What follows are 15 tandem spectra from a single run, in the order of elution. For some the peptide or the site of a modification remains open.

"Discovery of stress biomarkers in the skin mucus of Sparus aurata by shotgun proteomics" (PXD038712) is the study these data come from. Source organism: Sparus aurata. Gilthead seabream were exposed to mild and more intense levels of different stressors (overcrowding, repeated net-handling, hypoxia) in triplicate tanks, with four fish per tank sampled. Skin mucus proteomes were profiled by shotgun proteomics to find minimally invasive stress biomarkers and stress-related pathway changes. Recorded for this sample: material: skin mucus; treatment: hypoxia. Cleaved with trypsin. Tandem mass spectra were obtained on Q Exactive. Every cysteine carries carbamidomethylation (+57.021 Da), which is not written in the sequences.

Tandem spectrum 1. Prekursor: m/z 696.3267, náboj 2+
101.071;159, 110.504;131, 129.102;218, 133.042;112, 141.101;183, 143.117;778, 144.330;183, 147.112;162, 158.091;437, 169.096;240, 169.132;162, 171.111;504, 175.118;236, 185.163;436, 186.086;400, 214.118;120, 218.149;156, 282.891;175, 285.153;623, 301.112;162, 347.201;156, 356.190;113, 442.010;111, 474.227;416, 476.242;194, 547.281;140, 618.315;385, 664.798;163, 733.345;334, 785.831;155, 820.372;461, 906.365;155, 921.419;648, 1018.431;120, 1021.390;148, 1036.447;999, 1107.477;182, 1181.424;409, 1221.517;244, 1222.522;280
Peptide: AVNASGEDIVECK
ID confidence: 80%
Close rivals: other - 20%
Fragment ions:
| m/z | ion |
|---|---|
| 147.11 | y1 |
| 1036.45 | y9 |
| 1107.48 | y10 |
| 1221.52 | y11 |
| 171.11 | b2 |
| 285.15 | b3 |
| 356.19 | b4 |
| 129.10 | y1-18 |
| 1018.43 | y9-18 |
| 143.12 | a2 |
| 133.04 | Imm-C(cam) |
| 1222.52 | y11 13C |
Further peaks fit a co-eluting peptide: VICDSCGQPSDR (2+), giving y1 175.12, y4 474.23, y8 906.37, y9 1021.39, y10 1181.42

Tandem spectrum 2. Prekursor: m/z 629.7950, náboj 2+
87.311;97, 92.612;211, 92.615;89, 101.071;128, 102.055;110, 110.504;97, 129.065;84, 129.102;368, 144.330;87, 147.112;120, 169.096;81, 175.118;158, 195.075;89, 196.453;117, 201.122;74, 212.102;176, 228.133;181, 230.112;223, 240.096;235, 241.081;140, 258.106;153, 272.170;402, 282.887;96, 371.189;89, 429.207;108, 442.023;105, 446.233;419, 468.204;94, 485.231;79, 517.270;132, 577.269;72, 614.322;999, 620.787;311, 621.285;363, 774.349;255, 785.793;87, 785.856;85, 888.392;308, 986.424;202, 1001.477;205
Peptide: unidentified

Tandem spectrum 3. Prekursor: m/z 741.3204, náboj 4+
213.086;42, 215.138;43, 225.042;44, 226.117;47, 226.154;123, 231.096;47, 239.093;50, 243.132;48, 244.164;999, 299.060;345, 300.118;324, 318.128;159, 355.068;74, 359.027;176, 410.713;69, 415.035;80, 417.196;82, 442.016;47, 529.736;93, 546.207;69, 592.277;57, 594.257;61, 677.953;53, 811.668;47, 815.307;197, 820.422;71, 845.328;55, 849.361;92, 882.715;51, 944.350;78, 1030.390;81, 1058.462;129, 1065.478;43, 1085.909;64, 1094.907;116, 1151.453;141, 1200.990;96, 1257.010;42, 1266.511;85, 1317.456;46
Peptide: no peptide assigned

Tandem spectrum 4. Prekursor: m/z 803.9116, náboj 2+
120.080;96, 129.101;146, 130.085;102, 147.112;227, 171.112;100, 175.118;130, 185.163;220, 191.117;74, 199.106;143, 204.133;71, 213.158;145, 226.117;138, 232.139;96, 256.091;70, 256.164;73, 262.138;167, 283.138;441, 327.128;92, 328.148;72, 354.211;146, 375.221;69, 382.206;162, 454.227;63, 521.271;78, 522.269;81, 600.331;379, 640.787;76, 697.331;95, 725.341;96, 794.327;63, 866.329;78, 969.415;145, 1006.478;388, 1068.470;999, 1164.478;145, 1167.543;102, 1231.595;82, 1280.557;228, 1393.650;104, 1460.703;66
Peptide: unidentified

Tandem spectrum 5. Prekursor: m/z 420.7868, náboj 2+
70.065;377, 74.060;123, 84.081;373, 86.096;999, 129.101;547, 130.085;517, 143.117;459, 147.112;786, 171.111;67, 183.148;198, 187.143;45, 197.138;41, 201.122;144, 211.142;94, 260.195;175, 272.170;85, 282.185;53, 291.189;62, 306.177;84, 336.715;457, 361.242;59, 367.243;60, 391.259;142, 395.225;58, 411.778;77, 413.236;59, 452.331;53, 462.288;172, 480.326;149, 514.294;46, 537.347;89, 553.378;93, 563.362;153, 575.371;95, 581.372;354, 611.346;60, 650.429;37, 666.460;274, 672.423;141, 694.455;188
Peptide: not identified

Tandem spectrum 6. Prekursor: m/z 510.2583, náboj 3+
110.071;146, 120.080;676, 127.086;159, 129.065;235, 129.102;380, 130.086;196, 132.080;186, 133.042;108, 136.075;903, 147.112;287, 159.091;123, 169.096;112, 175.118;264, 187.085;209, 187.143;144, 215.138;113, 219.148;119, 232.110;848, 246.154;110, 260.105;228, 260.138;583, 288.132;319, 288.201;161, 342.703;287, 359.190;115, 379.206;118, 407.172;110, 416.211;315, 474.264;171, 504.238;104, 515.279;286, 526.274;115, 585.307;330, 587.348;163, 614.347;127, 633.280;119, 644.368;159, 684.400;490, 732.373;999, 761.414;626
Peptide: unknown

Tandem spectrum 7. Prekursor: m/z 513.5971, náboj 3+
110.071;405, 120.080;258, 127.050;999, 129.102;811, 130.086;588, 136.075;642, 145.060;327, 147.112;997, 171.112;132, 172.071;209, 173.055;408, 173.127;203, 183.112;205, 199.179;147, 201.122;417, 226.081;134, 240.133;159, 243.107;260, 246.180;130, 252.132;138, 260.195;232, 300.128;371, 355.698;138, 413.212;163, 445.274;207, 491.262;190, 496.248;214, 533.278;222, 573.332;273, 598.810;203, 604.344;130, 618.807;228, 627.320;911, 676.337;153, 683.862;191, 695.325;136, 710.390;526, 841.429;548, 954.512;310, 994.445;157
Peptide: none found

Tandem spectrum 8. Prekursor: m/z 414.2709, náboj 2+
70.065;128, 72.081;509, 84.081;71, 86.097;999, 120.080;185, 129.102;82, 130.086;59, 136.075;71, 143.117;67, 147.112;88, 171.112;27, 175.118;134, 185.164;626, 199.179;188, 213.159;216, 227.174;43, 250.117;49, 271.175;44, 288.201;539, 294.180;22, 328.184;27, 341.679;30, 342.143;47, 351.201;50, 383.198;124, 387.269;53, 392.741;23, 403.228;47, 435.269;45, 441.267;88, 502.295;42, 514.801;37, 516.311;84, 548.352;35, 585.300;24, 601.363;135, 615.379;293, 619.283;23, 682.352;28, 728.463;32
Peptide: VIVLDIR
ID confidence: 80%
Close rivals: LVIDVIR - 5%; other - 15%
More than one peptide fits the precursor and some of the fragments.
Fragment ions for the leading candidate:
| m/z | ion |
|---|---|
| 175.12 | y1 |
| 288.20 | y2 |
| 403.23 | y3 |
| 516.31 | y4 |
| 615.38 | y5 |
| 728.46 | y6 |
| 213.16 | b2 |
| 271.18 | y2-17 |
| 185.16 | a2 |
| 328.18 | internal-VLD |
| 441.27 | internal-IVLD |
| 72.08 | Imm-V |
| 86.10 | Imm-L/I |

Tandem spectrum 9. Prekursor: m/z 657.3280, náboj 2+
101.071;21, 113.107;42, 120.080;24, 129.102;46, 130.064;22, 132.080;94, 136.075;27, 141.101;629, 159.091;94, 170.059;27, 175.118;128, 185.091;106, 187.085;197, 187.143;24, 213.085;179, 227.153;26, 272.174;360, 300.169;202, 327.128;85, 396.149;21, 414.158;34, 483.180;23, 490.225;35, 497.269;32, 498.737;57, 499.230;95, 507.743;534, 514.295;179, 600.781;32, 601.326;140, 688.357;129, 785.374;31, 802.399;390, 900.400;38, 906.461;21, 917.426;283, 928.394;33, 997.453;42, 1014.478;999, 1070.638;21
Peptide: no reliable match

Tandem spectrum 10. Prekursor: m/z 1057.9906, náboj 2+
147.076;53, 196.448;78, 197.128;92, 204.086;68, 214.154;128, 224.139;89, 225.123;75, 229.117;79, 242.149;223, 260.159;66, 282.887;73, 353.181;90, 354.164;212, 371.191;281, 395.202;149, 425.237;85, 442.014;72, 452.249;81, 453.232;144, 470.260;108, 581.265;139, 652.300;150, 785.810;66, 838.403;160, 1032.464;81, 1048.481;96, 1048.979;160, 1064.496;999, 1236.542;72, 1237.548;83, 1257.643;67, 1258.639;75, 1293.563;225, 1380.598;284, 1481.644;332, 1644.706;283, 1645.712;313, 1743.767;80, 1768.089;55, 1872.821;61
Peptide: no peptide assigned

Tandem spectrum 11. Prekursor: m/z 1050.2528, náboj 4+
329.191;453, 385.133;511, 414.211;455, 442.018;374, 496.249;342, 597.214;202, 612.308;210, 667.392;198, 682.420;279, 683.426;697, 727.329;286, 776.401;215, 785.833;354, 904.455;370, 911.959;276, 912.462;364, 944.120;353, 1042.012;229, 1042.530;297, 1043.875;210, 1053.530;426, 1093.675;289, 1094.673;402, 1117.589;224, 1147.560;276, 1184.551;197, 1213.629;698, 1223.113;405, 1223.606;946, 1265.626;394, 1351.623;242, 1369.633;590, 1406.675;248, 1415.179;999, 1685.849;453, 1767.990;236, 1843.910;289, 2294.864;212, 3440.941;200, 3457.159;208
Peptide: none found

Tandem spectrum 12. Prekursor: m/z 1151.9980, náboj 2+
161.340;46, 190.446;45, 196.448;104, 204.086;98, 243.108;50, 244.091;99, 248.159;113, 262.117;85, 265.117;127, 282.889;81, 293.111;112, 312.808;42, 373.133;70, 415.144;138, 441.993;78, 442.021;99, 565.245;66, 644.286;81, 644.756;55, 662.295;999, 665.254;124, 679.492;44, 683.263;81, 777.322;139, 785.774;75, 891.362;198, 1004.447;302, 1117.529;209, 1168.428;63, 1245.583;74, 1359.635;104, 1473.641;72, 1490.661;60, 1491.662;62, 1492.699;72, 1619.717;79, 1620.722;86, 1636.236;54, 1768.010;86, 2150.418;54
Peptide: EYFNEEMNQILNDPSDDTK at M+1
ID confidence: 90%
Fragment ions:
| m/z | ion |
|---|---|
| 248.16 | y2 |
| 565.25 | y5 |
| 662.30 | y6 |
| 777.32 | y7 |
| 891.36 | y8 |
| 1004.45 | y9 |
| 1117.53 | y10 |
| 1245.58 | y11 |
| 1359.64 | y12 |
| 1490.66 | y13 |
| 1619.72 | y14 |
| 293.11 | b2 |
| 683.26 | b5 |
| 644.29 | y6-18 |
| 1473.64 | y13-17 |
| 665.25 | b5-18 |
| 1168.43 | b9-17 |
| 265.12 | a2 |
| 243.11 | internal-NQ |
| 244.09 | internal-NE |
| 262.12 | internal-FN |
| 373.13 | internal-NEE |
| 415.14 | internal-DPSD |
| 1491.66 | y13 13C |
| 1620.72 | y14 13C |

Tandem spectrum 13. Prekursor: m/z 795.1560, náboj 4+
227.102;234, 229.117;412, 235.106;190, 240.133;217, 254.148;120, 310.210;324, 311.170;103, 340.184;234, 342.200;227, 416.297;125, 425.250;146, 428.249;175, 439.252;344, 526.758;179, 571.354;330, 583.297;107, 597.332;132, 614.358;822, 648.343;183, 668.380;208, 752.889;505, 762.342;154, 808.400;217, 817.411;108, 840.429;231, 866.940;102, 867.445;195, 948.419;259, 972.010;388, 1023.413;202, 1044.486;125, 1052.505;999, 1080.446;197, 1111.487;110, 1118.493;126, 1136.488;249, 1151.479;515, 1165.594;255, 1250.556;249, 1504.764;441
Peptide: unassigned

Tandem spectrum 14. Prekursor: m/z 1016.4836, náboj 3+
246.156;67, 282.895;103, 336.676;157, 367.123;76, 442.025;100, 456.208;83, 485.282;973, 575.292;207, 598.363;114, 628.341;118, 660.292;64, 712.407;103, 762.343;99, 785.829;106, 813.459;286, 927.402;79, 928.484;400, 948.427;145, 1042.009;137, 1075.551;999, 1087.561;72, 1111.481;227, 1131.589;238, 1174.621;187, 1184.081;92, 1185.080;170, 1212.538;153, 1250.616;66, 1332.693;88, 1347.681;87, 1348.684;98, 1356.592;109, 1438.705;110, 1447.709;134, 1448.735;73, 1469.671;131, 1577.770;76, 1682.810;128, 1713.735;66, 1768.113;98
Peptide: unidentified

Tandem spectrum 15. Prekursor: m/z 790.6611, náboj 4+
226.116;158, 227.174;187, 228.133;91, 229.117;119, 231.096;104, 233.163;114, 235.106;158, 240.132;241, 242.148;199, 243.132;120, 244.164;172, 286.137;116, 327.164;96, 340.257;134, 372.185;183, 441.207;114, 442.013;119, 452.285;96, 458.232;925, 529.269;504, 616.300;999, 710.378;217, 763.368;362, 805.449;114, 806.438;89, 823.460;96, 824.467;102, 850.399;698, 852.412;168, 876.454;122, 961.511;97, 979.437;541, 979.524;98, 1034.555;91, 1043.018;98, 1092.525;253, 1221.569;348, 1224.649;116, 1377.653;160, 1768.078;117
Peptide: not identified